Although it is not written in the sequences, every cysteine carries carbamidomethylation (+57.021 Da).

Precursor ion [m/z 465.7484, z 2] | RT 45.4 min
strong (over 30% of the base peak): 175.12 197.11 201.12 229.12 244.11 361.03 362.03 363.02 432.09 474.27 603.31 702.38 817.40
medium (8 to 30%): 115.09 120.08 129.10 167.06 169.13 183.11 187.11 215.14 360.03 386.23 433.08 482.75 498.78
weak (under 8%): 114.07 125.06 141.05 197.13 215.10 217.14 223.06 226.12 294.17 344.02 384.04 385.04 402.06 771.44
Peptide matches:
1. IDVEGLER	firm, 99%
Calculated monoisotopic mass: 929.4818 Da; Precursor error: +0.5 ppm; Matched intensity: 34%; Bond coverage: 5 of 7; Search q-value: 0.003; Precursor neutral mass: 929.482 Da
Peak annotations: y1 = 175.12; y4 = 474.27; y5 = 603.31; y6 = 702.38; y7 = 817.40; b2 = 229.12; a2 = 201.12

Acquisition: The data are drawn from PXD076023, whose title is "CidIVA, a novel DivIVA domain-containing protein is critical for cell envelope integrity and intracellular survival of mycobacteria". The sample was digested using trypsin. Recorded with HCD fragmentation (instrument: orbitrap).